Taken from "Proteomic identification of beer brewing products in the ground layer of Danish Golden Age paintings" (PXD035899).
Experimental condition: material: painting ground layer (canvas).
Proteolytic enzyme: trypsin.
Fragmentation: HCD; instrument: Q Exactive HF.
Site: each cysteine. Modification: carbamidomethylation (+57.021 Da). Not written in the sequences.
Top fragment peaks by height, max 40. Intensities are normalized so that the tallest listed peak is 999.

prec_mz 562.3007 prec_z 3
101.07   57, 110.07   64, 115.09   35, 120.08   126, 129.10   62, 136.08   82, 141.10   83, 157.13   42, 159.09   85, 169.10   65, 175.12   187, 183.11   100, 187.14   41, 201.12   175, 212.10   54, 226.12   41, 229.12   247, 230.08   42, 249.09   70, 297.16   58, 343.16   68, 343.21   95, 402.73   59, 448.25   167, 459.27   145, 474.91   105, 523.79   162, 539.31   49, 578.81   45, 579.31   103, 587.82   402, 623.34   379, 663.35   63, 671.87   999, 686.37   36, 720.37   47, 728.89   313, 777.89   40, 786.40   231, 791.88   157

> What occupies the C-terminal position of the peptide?
Residue: arginine (R).

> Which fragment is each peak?
101.07 [imm. Q], 120.08 [imm. F], 141.10 [internal-PA-CO], 169.10 [internal-PA], 175.12 [y1], 201.12 [a2], 212.10 [internal-NP], 229.12 [b2], 230.08 [internal-DN], 297.16 [internal-PAQ], 343.16 [b3], 343.21 [y3], 402.73 [y7^2], 448.25 [y12^3], 459.27 [y8^2], 523.79 [y9^2], 539.31 [y5-NH3], 578.81 [y10-H2O^2], 579.31 [y10-NH3^2], 587.82 [y10^2], 623.34 [y11^2], 663.35 [y12-NH3^2], 671.87 [y12^2], 686.37 [y6-NH3], 720.37 [b13^2], 728.89 [y13^2], 777.89 [y14-NH3^2], 786.40 [y14^2]

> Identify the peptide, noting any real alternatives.
LDNPAQELTFGRPAR
Probability correct: 99%
Close rivals: none